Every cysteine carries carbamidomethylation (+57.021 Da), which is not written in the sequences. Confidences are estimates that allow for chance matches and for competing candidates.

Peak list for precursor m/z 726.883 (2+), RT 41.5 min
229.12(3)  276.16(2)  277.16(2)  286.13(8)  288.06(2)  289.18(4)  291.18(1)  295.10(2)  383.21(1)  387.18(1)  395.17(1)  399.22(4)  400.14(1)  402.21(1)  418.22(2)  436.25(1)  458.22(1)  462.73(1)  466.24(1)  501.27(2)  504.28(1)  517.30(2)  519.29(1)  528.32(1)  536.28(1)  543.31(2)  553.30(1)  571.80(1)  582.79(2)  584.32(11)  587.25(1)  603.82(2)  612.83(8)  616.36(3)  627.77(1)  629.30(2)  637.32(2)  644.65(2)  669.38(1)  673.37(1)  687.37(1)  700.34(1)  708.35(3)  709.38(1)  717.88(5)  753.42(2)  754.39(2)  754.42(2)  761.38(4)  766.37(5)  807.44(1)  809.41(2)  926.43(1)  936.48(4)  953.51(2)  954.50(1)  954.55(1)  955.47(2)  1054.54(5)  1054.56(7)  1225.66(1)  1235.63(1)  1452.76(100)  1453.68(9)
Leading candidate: DLGITAEHVVEAAK
Reliability: near certain, 99%
Not ruled out: none
Mods: none; Chemical formula: C63H105N17O22; Backbone bonds with an ion: 11 of 13; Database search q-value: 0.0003; Measured neutral mass: 1451.751 Da; Specificity: one end was not made by the enzyme
Ion assignments:
  229.12 b2
  286.13 b3
  289.18 y3
  399.22 b4
  418.22 y4
  517.30 y5
  553.30 b6-H2O
  582.79 b11^2
  584.32 y11^2
  603.82 y12-H2O^2
  612.83 y12^2
  616.36 y6
  669.38 y13^2
  700.34 b7
  717.88 parent-H2O^2
  753.42 y7
  936.48 b9
  953.51 y9
  1054.56 y10
  1235.63 b12
  1452.76 parent

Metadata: The digest was prepared with trypsin.